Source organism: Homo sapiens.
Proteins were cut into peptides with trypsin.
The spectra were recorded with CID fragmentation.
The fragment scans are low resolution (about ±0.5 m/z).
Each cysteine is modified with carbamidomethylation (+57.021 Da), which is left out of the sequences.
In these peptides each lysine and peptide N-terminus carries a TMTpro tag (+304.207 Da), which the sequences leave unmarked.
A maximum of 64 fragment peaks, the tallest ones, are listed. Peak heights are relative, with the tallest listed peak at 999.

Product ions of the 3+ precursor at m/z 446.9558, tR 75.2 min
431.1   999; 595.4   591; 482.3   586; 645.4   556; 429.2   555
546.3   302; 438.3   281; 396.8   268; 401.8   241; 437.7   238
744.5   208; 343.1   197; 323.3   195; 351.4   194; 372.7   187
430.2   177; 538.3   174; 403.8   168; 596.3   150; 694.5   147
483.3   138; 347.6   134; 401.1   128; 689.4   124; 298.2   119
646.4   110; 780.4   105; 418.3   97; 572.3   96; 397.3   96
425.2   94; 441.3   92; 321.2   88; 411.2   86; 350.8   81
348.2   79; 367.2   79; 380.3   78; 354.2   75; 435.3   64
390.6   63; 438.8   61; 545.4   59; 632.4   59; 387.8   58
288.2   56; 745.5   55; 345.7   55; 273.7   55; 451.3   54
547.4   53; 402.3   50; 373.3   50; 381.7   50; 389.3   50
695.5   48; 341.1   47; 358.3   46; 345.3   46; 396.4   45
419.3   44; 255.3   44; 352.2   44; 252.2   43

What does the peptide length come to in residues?
9 residues long.

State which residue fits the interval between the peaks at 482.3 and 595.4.
That is a gap of 113.1, so it matches leucine or isoleucine (L/I) (residue mass 113.1).

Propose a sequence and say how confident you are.
LQVVLGHLR
Match confidence: near certain, 99%
Alternatives: none close

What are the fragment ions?
y2 (288.2) | y5^2 (298.2) | y6^2 (347.6) | b4^2 (372.7) | y7^2 (397.3) | b1 (418.3) | y3 (425.2) | b5^2 (429.2) | precursor-H2O^3 (441.3) | y4 (482.3) | y4 iso1 (483.3) | b2 (546.3) | b2 iso1 (547.4) | y5 (595.4) | y5 iso1 (596.3) | b3 (645.4) | b3 iso1 (646.4) | y6 (694.5) | y6 iso1 (695.5) | b4 (744.5) | b4 iso1 (745.5)

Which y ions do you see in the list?
y2, y3, y4, y5, y6 and y7.